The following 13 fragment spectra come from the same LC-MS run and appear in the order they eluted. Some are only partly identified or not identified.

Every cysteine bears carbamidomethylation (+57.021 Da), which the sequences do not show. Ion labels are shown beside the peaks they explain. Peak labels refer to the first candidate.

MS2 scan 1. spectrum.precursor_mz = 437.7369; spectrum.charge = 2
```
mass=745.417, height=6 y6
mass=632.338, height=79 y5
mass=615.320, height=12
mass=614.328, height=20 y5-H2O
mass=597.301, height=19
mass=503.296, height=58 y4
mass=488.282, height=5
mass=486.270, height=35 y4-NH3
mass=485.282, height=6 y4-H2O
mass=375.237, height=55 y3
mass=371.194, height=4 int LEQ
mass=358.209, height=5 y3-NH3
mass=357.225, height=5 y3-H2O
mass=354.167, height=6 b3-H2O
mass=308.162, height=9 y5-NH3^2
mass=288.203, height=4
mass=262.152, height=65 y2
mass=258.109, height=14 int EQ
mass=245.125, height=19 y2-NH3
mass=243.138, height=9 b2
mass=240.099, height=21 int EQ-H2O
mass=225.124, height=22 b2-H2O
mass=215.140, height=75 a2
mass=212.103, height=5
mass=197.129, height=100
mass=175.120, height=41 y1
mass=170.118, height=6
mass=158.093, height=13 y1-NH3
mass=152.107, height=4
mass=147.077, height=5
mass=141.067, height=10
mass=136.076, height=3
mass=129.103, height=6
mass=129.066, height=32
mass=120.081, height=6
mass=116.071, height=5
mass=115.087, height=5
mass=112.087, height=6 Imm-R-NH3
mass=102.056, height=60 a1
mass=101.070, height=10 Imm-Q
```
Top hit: ELEQLSR
Chance of being right: 0.95
PTMs: none
Formula: C36H63N11O14
Error: +4.2 ppm
Observed mass: 873.459 Da

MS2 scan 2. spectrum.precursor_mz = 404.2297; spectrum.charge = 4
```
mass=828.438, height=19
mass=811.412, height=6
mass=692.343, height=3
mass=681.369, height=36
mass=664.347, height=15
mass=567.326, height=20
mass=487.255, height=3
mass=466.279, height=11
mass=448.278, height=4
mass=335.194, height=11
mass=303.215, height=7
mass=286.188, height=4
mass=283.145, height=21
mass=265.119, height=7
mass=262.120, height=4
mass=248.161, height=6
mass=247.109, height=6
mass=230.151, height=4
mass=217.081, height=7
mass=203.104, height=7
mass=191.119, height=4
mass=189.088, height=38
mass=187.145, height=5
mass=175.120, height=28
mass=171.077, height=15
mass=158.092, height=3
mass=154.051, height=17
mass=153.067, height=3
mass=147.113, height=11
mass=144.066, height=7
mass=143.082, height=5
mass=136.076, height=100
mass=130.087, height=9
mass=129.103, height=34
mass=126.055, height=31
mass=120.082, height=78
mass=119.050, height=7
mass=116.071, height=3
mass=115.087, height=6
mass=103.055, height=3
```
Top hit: unknown
Observed mass: 1612.890 Da

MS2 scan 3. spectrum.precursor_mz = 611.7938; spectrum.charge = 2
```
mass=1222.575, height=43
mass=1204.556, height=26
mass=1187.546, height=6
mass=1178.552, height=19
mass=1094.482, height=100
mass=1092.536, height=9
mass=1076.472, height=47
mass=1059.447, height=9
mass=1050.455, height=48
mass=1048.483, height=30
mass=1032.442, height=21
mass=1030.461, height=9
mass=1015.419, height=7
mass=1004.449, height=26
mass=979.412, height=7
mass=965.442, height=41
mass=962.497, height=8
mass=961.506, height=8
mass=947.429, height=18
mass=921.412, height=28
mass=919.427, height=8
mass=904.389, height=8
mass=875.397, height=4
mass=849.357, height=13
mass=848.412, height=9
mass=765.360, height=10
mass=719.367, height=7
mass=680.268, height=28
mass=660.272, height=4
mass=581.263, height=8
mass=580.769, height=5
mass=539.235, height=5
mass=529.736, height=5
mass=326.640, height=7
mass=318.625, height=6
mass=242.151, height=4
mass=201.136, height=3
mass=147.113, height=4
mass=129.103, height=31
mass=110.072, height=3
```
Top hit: none found
Observed mass: 1221.573 Da

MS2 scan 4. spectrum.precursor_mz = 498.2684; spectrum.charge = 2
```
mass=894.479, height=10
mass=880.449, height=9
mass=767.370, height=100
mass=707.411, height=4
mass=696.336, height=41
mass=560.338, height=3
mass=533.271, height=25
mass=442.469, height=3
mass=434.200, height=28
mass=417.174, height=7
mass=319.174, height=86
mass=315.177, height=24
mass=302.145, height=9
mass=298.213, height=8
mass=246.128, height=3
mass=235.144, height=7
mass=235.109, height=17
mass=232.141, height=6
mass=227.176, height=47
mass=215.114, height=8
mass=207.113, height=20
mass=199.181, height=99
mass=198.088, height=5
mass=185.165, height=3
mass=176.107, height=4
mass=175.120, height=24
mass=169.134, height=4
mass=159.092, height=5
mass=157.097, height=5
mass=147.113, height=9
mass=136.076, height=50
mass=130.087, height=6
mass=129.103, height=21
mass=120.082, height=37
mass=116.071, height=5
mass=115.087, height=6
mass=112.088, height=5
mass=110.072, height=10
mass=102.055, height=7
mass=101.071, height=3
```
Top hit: no reliable match
Observed mass: 994.522 Da
A peptide near this m/z would explain some peaks: LLAYVDSGR, charge 2, m/z 497.27; its peaks: y1 175.120, b2 227.176, y2 232.141, b3 298.213, y3 319.174, y4 434.200, y5 533.271, y6 696.336, y7 767.370, y8 880.449

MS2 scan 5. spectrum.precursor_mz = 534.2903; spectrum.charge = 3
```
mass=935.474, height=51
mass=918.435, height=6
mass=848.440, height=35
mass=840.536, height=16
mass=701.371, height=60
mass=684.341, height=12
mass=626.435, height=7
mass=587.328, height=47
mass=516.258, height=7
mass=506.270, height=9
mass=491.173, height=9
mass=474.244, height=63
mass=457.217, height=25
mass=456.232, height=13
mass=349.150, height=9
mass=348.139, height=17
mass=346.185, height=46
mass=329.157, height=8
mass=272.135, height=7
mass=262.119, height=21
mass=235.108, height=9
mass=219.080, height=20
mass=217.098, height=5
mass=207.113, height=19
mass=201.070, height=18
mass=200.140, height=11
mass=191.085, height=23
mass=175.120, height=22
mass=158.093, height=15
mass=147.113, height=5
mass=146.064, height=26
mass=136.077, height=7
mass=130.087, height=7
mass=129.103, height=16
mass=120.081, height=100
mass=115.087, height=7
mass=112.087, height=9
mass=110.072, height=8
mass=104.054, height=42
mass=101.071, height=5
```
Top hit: not identified
Observed mass: 1599.849 Da
A peptide near this m/z would explain some peaks: MSFNIQGGGR, charge 2, m/z 533.76; its peaks: y1 175.120, b2 219.080, y4 346.185, y5 474.244, y6 587.328, y7 701.371, y8 848.440, y9 935.474

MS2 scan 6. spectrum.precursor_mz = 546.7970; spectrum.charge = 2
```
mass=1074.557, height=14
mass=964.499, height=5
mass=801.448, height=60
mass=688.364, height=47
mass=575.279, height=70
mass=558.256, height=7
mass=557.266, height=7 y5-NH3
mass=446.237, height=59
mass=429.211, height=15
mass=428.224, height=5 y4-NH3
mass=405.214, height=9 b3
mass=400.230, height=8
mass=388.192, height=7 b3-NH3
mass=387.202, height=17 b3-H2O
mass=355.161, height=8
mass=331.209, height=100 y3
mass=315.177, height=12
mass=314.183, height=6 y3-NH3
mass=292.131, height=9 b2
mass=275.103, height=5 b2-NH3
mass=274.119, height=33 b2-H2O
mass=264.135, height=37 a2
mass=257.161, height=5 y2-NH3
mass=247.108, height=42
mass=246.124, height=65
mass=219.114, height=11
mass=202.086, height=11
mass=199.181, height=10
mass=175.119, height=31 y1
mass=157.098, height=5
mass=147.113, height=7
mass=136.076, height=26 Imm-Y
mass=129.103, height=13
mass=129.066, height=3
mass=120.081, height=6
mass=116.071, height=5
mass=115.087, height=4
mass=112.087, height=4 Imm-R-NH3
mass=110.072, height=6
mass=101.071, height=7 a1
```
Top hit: QYLIENGVR isolated at M+1
Chance of being right: 0.15
Close rivals: KFEDRLER (0.15)
The evidence is split between these peptides.
Observed mass: 1091.579 Da (M+1 peak)

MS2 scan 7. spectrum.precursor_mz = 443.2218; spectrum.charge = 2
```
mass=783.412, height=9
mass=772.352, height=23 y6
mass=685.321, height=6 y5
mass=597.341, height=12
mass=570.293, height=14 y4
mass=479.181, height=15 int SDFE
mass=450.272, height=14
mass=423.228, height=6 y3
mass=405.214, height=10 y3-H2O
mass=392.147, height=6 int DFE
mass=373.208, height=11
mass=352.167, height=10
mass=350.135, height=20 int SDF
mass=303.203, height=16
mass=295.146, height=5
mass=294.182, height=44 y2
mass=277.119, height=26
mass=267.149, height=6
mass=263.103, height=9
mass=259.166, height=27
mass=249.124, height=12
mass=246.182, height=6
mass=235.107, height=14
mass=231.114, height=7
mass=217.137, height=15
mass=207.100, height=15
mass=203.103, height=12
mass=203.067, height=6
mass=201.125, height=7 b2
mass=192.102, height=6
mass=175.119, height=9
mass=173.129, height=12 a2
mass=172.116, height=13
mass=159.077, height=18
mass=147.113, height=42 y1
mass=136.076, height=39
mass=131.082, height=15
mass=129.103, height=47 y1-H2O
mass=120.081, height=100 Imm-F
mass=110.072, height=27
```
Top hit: ISDFEFK
Chance of being right: 0.98
PTMs: none
Formula: C42H60N8O13
Error: +1.2 ppm
Observed mass: 884.429 Da

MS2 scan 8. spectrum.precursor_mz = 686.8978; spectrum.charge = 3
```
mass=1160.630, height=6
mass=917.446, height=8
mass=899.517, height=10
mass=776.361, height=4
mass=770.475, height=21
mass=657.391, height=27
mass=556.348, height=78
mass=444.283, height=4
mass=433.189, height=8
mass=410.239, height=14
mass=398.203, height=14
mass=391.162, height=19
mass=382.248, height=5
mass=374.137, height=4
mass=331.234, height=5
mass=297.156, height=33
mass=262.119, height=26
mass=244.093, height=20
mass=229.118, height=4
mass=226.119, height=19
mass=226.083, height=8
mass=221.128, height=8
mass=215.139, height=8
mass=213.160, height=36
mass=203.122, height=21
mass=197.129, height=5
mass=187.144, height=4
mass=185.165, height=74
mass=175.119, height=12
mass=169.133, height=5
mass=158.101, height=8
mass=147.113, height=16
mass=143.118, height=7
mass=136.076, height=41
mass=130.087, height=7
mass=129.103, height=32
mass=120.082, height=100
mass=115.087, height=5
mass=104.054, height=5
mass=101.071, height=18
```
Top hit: no reliable match
Observed mass: 2057.672 Da
A peptide near this m/z would explain some peaks: IVFNEITPQAIK, charge 2, m/z 686.90; its peaks: y1 147.113, b2 213.160, y3 331.234, y5 556.348, y6 657.391, y7 770.475, y8 899.517, y10 1160.630

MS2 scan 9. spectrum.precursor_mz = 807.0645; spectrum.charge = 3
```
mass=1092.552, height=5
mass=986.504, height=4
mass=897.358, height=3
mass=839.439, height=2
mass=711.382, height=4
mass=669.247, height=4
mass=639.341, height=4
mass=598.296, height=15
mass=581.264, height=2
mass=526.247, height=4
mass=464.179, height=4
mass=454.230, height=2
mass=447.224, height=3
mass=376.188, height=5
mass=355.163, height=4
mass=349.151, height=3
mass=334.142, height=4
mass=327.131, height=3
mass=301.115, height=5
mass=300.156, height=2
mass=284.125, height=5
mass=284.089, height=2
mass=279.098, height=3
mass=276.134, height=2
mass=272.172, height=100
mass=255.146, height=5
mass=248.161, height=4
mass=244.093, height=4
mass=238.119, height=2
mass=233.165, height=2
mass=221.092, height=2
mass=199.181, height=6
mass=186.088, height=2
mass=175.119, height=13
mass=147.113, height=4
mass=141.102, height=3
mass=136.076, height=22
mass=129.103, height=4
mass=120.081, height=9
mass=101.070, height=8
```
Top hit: unassigned
Observed mass: 2418.172 Da
A peptide near this m/z would explain some peaks: YGQDYFQIPNDPR, charge 2, m/z 806.88; its peaks: y1 175.119, b2 221.092, y2 272.172, b3 349.151, b4 464.179, y5 598.296, y6 711.382, y7 839.439, y8 986.504

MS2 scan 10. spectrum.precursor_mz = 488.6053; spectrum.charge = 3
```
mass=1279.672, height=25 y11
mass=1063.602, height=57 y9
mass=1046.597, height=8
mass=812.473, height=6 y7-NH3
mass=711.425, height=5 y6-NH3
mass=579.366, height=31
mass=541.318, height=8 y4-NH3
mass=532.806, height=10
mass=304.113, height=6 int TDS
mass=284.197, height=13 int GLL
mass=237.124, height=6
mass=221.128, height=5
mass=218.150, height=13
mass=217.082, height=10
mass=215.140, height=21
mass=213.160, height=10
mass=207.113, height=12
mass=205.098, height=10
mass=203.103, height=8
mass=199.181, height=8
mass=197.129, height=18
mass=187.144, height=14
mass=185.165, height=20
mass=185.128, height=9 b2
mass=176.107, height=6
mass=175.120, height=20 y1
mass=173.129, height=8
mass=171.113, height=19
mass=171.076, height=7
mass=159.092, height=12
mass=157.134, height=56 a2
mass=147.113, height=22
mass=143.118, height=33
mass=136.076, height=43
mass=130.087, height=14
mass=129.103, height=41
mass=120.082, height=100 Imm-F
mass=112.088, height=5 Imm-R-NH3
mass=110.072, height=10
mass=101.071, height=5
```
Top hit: AITDSFTGLLNRR
Chance of being right: 0.55
Observed mass: 1462.794 Da

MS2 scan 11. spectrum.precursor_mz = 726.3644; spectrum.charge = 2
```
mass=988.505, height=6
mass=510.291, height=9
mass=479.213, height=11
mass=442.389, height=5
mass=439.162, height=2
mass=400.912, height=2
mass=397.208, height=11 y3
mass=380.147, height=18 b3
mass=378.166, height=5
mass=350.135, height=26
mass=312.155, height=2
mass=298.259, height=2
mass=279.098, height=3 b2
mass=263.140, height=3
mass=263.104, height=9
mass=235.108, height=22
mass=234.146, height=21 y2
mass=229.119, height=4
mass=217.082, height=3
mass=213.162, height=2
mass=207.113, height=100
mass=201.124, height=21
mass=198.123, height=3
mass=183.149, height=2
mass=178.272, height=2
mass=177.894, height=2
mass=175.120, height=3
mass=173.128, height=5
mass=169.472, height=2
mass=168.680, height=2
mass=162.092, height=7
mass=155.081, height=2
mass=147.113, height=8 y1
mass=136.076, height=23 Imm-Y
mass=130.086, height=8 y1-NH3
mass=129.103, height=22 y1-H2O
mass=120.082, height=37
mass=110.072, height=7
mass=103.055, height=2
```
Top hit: DYTKYANKAYSK
Chance of being right: 0.65
Observed mass: 1450.714 Da

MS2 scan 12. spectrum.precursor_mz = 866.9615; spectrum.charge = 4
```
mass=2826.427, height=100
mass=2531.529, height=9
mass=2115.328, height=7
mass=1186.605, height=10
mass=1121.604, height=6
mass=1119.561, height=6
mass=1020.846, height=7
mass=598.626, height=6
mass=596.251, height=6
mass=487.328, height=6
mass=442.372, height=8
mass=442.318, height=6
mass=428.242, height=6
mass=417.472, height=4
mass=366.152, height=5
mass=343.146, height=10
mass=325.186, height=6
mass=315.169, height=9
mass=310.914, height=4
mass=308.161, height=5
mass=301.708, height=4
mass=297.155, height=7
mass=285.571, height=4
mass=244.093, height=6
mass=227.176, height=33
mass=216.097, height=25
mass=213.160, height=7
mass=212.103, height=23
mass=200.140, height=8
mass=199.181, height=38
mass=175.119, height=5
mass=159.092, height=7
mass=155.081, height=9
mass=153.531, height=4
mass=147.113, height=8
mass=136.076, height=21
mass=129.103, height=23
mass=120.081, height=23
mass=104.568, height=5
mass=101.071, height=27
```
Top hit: none found
Observed mass: 3463.817 Da

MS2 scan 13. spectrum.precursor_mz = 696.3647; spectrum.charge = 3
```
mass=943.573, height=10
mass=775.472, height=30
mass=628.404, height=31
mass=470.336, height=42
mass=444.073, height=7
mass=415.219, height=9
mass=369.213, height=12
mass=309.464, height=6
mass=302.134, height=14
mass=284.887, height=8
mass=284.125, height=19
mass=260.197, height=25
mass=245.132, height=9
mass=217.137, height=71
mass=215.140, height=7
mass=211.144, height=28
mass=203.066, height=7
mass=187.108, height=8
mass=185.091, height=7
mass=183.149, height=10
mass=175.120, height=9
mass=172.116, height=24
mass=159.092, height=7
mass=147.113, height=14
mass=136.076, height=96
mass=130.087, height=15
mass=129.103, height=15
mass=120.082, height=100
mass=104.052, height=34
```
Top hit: none found
Observed mass: 2086.072 Da

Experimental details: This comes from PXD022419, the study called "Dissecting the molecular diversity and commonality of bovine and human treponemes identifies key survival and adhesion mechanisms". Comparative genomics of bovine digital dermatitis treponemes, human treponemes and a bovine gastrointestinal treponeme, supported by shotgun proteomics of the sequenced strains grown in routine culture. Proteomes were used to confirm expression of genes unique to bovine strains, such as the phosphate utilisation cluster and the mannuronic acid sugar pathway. The sample: material: cell pellet. Digestion protease: trypsin. Recorded on Q Exactive.